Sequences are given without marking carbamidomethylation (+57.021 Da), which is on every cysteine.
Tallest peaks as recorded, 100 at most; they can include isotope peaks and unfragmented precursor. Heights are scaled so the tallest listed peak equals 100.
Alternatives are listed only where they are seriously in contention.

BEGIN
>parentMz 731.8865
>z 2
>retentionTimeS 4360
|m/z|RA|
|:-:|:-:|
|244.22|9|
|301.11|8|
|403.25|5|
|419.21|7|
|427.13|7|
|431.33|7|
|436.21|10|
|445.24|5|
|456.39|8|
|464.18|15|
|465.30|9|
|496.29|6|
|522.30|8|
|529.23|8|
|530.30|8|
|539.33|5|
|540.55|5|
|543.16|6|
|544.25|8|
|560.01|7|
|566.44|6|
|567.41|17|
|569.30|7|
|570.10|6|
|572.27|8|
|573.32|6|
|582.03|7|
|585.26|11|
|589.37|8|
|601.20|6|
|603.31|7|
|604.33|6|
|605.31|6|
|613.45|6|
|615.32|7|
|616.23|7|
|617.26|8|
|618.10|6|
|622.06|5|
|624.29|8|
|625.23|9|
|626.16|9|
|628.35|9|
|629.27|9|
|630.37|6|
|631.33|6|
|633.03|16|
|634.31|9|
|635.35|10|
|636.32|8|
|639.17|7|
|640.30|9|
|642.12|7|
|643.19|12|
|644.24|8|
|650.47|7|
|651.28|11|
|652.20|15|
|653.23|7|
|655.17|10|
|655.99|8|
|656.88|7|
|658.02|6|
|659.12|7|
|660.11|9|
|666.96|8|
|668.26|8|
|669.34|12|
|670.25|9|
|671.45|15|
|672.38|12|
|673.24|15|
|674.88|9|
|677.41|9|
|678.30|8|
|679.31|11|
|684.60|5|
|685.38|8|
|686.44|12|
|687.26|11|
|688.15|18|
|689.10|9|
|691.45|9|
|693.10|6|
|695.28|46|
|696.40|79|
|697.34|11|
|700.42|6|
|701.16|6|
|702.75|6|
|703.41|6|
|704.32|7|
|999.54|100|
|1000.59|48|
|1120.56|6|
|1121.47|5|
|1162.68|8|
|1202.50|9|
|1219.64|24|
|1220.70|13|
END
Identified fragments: 244.22 y2; 456.39 y4; 569.30 y5; 999.54 y8; 1162.68 y9; 301.11 b3; 464.18 b4; 1120.56 b9; 1219.64 b10; 543.16 b5-H2O; 544.25 b5-NH3; 1202.50 b10-NH3; 436.21 a4; 1000.59 y8 13C; 1121.47 b9 13C; 1220.70 b10 13C
Rank 1: DANYPWFILVPK (prob. 99%)
Modifications: none; Molecular formula: C73H103N15O17; Monoisotopic mass: 1461.7656 Da; Error: -4.9 ppm; Matched intensity: 26%; Bonds covered: 6 of 11; Organism: Pseudomonas putida; Order not shown by the fragments: D1-N3, P5-F7, P11-K12

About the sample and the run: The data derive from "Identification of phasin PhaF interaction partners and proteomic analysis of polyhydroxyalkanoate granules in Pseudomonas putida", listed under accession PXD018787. Taxon: Pseudomonas putida KT2440. Sample conditions: strain: KT2440; material: PHA granules; medium: M63 nitrogen-limited minimal medium with 15 mM sodium octanoate; time: 24 hours; extract: sucrose gradient granule isolation. Protease used: trypsin. Fragmentation by CID; spectra measured on LTQ Orbitrap Velos. Fragments were measured at unit resolution, so match them within 0.5 m/z.